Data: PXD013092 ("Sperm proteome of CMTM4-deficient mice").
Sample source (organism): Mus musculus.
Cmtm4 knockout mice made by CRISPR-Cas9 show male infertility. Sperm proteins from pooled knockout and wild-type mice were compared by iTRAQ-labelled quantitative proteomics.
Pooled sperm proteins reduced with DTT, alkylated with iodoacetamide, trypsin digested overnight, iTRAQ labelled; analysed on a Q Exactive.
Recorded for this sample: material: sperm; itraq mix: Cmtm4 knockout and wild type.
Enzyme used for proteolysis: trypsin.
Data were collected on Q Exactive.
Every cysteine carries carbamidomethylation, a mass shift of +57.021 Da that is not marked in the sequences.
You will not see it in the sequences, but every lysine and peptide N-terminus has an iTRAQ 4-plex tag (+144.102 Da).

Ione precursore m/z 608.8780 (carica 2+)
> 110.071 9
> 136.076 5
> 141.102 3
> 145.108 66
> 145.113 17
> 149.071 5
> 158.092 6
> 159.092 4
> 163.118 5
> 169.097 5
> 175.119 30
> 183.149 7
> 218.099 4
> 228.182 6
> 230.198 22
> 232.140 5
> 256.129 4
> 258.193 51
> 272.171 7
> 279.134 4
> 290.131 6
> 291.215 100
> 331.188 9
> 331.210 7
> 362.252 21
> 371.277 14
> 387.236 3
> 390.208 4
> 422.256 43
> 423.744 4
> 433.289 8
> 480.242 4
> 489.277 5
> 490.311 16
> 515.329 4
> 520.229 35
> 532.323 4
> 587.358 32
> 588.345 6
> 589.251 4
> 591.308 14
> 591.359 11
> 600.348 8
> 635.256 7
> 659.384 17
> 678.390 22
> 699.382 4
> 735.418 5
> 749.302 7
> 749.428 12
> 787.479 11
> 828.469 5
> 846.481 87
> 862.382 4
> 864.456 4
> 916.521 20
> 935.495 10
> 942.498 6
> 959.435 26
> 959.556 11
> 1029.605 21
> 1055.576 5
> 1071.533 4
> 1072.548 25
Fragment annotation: 141.102 -> internal-PA-28; 145.108 -> cleaved tag; 169.097 -> internal-PA; 230.198 -> a1; 256.129 -> internal-PAS; 258.193 -> b1; 291.215 -> y1; 331.188 -> y6-17^2; 362.252 -> y2; 371.277 -> b2; 423.744 -> y8^2; 433.289 -> y3; 490.311 -> y4; 591.359 -> y5; 678.390 -> y6; 749.428 -> y7; 828.469 -> y8-18; 846.481 -> y8; 959.556 -> y9
Best match: IIPASTGAAK
Confidence: secure
PTMs: only the fixed ones; Precursor mass error: -1.3 ppm; Intensity explained: 50%; Bonds covered: 9 of 9; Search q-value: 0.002